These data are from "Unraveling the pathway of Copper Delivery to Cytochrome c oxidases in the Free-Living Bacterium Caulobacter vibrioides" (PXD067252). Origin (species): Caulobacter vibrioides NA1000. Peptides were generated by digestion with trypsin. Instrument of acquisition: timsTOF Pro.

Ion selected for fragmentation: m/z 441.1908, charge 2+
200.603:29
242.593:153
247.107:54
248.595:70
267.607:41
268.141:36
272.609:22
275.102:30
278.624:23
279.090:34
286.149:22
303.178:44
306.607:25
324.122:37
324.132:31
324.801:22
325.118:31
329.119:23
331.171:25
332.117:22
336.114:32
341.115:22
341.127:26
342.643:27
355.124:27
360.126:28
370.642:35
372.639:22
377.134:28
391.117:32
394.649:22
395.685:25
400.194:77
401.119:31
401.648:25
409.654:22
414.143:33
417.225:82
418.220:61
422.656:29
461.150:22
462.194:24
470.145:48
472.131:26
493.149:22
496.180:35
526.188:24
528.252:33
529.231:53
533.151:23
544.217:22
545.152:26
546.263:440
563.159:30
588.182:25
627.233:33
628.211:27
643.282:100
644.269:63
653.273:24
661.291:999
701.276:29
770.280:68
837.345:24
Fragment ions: y2-NH3 = 286.149 | y2 = 303.178 | b3 = 336.114 | y3-NH3 = 400.194 | y3 = 417.225 | y4-H2O = 528.252 | y4-NH3 = 529.231 | y4 = 546.263 | y5-H2O = 643.282 | y5-NH3 = 644.269 | y5 = 661.291
Top hit: GYDENQR (99%)
Modifications: none
Chemical formula: C35H52N12O15
Calculated monoisotopic mass: 880.3675 Da
Precursor mass error: -0.5 ppm
Share of listed intensity explained: 53%
Bond coverage: 4 of 6
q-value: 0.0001
Measured neutral mass: 880.367 Da